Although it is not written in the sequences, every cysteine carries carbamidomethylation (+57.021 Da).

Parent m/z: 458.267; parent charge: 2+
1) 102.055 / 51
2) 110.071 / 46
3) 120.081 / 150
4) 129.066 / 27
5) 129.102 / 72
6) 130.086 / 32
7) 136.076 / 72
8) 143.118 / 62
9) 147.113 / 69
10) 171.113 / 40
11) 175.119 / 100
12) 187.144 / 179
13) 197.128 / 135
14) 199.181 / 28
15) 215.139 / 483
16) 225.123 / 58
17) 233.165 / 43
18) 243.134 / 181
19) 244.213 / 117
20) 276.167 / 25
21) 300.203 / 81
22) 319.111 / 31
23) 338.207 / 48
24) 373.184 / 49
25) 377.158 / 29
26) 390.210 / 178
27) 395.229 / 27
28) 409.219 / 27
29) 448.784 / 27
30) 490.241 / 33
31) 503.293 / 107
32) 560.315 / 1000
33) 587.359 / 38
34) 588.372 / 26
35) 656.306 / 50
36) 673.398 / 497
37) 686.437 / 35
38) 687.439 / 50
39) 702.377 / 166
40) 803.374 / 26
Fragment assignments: 175.119 (y1 +R); 276.167 (y2 +T); 390.210 (y3 +N); 503.293 (y4 +I); 560.315 (y5 +G); 673.398 (y6 +I); 243.134 (b2 +EL); 373.184 (y3-NH3); 225.123 (b2-H2O); 338.207 (b3-H2O); 395.229 (b4-H2O); 102.055 (a1); 215.139 (a2); 143.118 (int. IG-CO); 171.113 (int. IG)
Top hit: ELIGINTR - 0.99
Mods: none; Cleavages seen: 6 of 7; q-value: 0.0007

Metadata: Sample organism: Entamoeba histolytica HM-1:IMSS. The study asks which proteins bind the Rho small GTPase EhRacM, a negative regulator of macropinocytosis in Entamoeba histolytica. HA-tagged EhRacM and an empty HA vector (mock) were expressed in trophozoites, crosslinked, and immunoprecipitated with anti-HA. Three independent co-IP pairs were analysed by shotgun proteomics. Experimental condition: strain: HM-1:IMSS; material: trophozoites; genotype: empty vector (pEhEx-HA mock); treatment: DSP crosslinking; medium: BIS medium; extract: anti-HA co-immunoprecipitation eluate. Proteins were cut into peptides with trypsin. The instrument was Orbitrap Fusion Lumos.